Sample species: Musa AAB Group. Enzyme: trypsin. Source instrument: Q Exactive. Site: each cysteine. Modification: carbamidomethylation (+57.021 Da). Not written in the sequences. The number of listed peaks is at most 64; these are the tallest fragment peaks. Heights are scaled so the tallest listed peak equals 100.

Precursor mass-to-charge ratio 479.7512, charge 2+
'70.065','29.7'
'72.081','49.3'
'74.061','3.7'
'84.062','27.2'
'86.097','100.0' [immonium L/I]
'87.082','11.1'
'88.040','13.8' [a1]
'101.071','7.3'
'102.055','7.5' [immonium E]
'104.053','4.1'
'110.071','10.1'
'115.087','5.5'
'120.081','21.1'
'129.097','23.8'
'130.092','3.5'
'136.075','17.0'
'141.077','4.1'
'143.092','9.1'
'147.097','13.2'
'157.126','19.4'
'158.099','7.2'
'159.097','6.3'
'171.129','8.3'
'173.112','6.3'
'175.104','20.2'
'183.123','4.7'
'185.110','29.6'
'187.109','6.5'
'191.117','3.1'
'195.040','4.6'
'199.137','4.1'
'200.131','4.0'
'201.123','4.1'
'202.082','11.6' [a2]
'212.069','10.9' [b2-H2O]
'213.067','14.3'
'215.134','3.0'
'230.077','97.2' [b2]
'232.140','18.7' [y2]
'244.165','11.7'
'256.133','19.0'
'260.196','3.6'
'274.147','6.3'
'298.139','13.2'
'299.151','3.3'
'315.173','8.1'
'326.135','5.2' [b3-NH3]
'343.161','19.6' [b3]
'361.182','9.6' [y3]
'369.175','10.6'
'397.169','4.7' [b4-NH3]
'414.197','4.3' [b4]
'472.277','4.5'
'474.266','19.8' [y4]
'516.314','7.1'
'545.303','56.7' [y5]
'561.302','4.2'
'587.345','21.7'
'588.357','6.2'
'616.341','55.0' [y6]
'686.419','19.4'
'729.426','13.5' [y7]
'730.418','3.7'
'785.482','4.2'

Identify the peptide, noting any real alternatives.
DNLAALEGR (99%)